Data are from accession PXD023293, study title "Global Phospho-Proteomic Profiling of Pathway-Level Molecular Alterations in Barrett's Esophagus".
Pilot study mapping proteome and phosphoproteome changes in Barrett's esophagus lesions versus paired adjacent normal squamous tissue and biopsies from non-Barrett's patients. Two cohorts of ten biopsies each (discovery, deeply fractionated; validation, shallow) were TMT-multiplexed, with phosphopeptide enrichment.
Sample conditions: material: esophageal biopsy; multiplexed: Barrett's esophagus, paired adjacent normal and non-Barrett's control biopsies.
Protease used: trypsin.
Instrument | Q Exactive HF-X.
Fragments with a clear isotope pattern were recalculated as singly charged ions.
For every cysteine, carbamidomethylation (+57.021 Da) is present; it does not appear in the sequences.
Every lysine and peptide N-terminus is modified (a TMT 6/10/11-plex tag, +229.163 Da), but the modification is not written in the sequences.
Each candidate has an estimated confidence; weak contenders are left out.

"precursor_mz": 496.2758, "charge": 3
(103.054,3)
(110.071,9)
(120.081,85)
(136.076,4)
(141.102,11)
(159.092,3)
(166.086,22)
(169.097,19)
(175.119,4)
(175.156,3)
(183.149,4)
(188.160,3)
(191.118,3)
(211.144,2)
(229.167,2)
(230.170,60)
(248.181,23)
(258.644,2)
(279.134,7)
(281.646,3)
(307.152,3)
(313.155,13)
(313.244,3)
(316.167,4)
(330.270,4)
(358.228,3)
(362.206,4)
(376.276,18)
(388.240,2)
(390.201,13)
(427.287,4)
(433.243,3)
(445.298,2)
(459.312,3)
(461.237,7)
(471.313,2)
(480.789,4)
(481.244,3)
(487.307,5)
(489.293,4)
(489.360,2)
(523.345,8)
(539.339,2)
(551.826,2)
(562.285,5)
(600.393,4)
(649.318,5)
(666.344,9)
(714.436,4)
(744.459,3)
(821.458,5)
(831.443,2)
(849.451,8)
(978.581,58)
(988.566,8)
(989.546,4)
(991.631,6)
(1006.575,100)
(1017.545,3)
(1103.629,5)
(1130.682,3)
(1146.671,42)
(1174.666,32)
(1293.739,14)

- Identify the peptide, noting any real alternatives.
  CATSKPAFF [99%]

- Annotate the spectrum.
  120.081 Imm-F
141.102 int. PA-28
166.086 y1
169.097 int. PA
230.170 intact tag
313.155 y2
316.167 int. PAF
362.206 a1
390.201 b1
427.287 int. SK-18
433.243 a2
445.298 int. SK
461.237 b2
481.244 y4
562.285 b3
649.318 b4
978.581 a5
988.566 b5-18
989.546 b5-17
1006.575 b5
1103.629 b6
1146.671 a7
1174.666 b7

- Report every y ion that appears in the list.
  y1, y2 and y4.

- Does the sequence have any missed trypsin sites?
  None present.

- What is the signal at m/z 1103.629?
  The ion b6 gives the peak at m/z 1103.629; it corresponds to the first 6 residues (CATSKP), charge 1+.